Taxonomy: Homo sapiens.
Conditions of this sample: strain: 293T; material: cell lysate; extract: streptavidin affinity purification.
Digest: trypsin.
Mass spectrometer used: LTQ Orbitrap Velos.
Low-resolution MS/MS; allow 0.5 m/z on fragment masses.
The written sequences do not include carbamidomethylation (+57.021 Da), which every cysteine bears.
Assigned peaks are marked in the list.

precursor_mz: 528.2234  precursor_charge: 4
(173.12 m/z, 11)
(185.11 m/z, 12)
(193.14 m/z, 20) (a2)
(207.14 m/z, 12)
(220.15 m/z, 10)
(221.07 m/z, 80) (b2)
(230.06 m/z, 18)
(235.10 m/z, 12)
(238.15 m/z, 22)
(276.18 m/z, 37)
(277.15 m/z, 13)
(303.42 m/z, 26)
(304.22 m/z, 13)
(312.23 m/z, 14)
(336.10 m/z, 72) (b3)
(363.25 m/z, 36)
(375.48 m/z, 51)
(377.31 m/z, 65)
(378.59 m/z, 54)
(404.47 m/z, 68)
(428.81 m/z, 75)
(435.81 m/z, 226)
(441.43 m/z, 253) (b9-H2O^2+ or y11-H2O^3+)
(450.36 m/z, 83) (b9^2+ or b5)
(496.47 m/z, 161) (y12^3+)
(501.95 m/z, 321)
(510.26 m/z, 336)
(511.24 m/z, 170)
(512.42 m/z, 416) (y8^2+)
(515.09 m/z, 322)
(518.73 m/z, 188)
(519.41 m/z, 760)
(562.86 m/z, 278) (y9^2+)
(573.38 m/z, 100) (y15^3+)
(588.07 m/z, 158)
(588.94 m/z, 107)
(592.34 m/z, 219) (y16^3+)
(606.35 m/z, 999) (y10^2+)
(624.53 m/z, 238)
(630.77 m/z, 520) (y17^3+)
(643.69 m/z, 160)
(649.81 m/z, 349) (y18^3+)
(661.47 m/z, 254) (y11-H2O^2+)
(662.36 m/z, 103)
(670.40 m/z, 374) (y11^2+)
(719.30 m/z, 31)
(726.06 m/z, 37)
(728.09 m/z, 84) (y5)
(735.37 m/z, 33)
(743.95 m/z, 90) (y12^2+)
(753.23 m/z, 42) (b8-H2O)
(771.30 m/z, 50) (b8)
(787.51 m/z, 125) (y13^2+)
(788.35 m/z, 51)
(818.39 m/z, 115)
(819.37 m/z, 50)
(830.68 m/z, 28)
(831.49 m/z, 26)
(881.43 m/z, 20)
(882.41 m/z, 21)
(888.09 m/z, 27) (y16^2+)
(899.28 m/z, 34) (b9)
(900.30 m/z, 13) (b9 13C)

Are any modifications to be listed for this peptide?
The answer is yes: oxidation on M18 and a heavy SILAC label on R19.

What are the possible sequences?
YGDGGSSFQSTTGHCVHM[+15.9949]R[+10.0083] - 90%; YGDGGSSFQSTTGHCVH[+15.9949]MR[+10.0083] - 5%

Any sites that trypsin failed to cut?
There are none.

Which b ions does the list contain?
b2, b3, b8 and b9.

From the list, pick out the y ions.
y5, y8, y9, y10, y11, y12, y13, y15, y16, y17 and y18.

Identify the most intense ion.
You are looking at y10^2+ at m/z 606.35, which corresponds to the last 10 residues (STTGHCVHMR), charge 2+.